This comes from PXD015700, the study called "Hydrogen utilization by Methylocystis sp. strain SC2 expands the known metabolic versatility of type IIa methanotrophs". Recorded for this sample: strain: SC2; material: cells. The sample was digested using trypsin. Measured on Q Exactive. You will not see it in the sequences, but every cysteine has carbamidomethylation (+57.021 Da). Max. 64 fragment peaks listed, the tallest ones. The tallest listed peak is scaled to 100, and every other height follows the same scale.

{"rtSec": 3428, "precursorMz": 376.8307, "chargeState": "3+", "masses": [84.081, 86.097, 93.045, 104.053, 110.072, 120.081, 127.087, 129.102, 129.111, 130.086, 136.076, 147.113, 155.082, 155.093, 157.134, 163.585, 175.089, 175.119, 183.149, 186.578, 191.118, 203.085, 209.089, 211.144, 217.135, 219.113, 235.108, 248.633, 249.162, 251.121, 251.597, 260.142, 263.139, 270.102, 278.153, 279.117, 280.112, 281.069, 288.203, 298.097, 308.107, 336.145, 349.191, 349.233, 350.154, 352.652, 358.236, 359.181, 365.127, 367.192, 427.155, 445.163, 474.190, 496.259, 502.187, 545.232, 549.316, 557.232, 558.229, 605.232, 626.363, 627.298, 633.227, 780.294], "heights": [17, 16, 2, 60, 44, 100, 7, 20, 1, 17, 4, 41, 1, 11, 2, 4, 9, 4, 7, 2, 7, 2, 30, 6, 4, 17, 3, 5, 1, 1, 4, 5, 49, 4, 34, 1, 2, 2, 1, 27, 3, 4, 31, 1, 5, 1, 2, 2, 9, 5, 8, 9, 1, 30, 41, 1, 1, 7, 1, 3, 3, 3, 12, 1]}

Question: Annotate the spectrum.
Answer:
mz,ion
147.113,y1 +K
278.153,y2 +M
349.191,y3 +A
496.259,y4 +F
248.633,y4++
627.298,y5 +M
298.097,b2 +HC
445.163,b3 +F
502.187,b4 +G
251.597,b4++
633.227,b5 +M
780.294,b6 +F
129.102,y1-H2O
130.086,y1-NH3
260.142,y2-H2O
427.155,b3-H2O
270.102,a2
474.190,a4
605.232,a5
175.089,internal AM-CO
191.118,internal FA-CO
203.085,internal AM
219.113,internal FA
251.121,internal MF-CO
279.117,internal MF
280.112,internal CF-CO
308.107,internal CF
350.154,internal MFA
365.127,internal CFG
84.081,immonium K-NH3
104.053,immonium M
110.072,immonium H
120.081,immonium F

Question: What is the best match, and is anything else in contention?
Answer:
- HCFGMFAMK (99%)

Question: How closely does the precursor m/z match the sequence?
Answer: Calc. m/z 376.8311, error -1.1 ppm.

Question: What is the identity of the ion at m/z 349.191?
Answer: m/z 349.191, ion y3, the last 3 residues (AMK), charge 1+.

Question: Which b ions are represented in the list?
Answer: b2, b3, b4, b5 and b6.